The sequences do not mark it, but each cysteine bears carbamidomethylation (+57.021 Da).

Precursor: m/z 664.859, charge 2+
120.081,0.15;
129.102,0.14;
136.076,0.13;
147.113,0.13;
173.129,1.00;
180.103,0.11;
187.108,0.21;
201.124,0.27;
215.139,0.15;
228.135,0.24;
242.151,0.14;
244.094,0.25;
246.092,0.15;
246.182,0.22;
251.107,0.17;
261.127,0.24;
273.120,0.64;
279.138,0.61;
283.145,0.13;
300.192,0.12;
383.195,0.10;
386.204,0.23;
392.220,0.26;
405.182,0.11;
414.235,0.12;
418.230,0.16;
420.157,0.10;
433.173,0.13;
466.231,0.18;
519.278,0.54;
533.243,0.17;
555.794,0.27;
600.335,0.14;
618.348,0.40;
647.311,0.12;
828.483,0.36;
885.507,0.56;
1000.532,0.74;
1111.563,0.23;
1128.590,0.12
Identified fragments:
129.10,y(1)-H2O
147.11,y(1)
173.13,a(2)
201.12,b(2)
242.15,internal-LQ
244.09,internal-QD
246.18,y(2)
383.20,internal-DGPI
418.23,y(4)
519.28,y(5)
555.79,y(11)-H2O++
600.34,y(6)-H2O
618.35,y(6)
828.48,y(8)
885.51,y(9)
1000.53,y(10)
1111.56,y(11)-NH3
1128.59,y(11)
Top candidate: SLQDGPIVTGDVK (confidence 99%)
Elemental formula: C57H97N15O21
Calculated monoisotopic mass: 1327.6983 Da
Intensity explained: 56%
Protein match: Transmembrane phosphatase with tensin homology (tpte, F1QG29)
Precursor neutral mass: 1327.703 Da
Order taken from the database: S1-L2, P6-I7, G10-D11

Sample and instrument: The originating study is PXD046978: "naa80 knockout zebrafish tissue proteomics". This one is from Danio rerio. Recorded for this sample: material: gut; genotype: wild type. Peptides were generated by digestion with trypsin. How were the spectra acquired? On Orbitrap Exploris 480, using HCD.